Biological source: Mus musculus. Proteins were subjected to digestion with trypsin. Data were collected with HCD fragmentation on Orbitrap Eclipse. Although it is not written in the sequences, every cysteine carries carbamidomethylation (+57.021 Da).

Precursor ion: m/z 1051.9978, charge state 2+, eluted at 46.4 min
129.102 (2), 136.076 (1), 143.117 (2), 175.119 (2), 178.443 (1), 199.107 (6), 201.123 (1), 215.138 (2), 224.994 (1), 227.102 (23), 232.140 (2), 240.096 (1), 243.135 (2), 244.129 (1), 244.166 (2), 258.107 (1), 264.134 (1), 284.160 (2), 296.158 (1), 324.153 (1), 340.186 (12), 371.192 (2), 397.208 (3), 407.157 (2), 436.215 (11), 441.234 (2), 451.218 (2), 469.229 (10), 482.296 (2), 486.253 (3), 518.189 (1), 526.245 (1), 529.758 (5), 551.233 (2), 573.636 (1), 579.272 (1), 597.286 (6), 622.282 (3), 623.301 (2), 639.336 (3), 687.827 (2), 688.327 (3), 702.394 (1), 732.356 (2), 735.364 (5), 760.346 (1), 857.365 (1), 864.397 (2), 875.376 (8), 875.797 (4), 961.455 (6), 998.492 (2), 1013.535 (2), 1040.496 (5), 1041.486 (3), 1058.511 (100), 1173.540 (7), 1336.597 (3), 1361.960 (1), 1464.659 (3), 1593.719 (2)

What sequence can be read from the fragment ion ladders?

The neutral mass calculated from the precursor m/z 1051.9978 and charge 2+ is 2101.981 Da.

Here is the y series, read from the C-terminus and starting from water plus a proton (19.018):
y1 175.119: +156.101 = R
y(n) 436.215: +261.096 = a gap, perhaps C(+57.02) + T, or F + N, or M(+15.99) + N
y(n) 622.282: +186.067 = a gap, perhaps W, or A + D, or E + G
y(n) 735.364: +113.082 = L/I
y(n) 864.397: +129.033 = E
y(n) 961.455: +97.058 = P
y(n) 1058.511: +97.056 = P
y(n) 1173.540: +115.029 = D
y(n) 1336.597: +163.057 = Y
y(n) 1464.659: +128.062 = Q
y(n) 1593.719: +129.060 = E
Final y -> MH+: 509.27 = an unassigned stretch

b ladder from the N-terminus, baseline proton = 1.007:
b(n) 397.208: +396.201 = an unassigned stretch
b(n) 639.336: +242.128 = a gap, perhaps E + L/I, or K + N

Joining the ladders at b 397.208 and y 1593.719: 113.07 = L/I

Together the steps give <gap 396.201>LEQYDPPEL<gap 186.067><gap 261.096>R, with each open stretch written as its mass. I and L are not distinguished.

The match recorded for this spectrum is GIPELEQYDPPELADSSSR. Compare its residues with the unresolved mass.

The gap of 396.201 is GIPE, calculated 396.201.
The gap of 186.067 is AD, calculated 186.064.
The gap of 261.096 is SSS, calculated 261.096.
The whole peptide comes to 2101.980 Da, against 2101.981 measured.

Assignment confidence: very strong, 99%
Peaks accounted for: {"136.08": "imm. Y", "143.12": "a2", "175.12": "y1", "199.11": "internal-PE-CO", "215.14": "internal-EL-CO", "227.10": "internal-PE", "240.10": "internal-EQ-H2O", "243.14": "internal-EL", "258.11": "internal-EQ", "324.15": "internal-PPE", "340.19": "internal-IPE", "371.19": "internal-LEQ", "397.21": "b4", "407.16": "internal-QYD", "436.22": "y4", "469.23": "internal-PELE", "529.76": "y10^2", "597.29": "internal-PELEQ", "622.28": "y6", "623.30": "internal-PPELAD", "639.34": "b6", "735.36": "y7", "760.35": "internal-PELEQY", "864.40": "y8", "961.46": "y9", "1040.50": "y10-H2O", "1041.49": "y10-NH3", "1058.51": "y10", "1173.54": "y11", "1336.60": "y12", "1464.66": "y13", "1593.72": "y14"}